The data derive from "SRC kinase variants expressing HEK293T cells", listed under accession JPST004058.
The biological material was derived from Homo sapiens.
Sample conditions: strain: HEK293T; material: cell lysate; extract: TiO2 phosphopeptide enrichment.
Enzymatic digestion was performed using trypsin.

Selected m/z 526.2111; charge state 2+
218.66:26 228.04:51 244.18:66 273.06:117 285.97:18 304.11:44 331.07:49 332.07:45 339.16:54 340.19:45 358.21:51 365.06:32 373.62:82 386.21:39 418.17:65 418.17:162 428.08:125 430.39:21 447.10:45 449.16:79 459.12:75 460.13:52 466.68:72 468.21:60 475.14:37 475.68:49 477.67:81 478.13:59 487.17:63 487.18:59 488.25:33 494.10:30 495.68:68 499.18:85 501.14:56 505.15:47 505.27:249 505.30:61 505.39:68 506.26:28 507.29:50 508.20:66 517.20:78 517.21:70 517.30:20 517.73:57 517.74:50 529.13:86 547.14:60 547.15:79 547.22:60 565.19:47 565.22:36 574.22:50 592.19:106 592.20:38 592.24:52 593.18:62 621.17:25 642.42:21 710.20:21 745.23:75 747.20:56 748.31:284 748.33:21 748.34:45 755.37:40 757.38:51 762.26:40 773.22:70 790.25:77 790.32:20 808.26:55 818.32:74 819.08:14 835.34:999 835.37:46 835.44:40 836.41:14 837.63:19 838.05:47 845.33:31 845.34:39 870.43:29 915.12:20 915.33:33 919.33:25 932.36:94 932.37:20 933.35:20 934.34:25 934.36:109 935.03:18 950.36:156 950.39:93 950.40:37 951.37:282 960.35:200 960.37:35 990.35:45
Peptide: TDSY(+79.97)FNPK
Reliability: 99%
Mods: phosphorylation on Y4
Molecular formula: C44H63N10O18P
Mass error: +1.6 ppm
Intensity explained: 39%
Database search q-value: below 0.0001
Protein: tRNA (guanine(27)-N(2))-dimethyltransferase (TRMT1L, Q7Z2T5)
Position in protein: 248-255
Protein's organism: Homo sapiens
Precursor neutral mass: 1050.408 Da
Fragment annotation:
m/z 835.34: y(6)
m/z 748.31: y(5)
m/z 505.27: y(4)
m/z 418.17: y(6)++
m/z 950.36: y(7)
m/z 932.36: y(7)-H2O
m/z 529.13: b(4)-H2O
m/z 547.15: b(4)
m/z 517.20: parent-H2O++
m/z 790.25: b(6)-H2O
m/z 818.32: y(6)-NH3
m/z 466.68: y(7)-H2O++
m/z 478.13: SY(+79.97)F internal
m/z 808.26: b(6)
m/z 460.13: SY(+79.97)F-H2O internal
m/z 358.21: y(3)
m/z 475.68: y(7)++
m/z 304.11: b(3)
m/z 488.25: y(4)-NH3
m/z 933.35: y(7)-NH3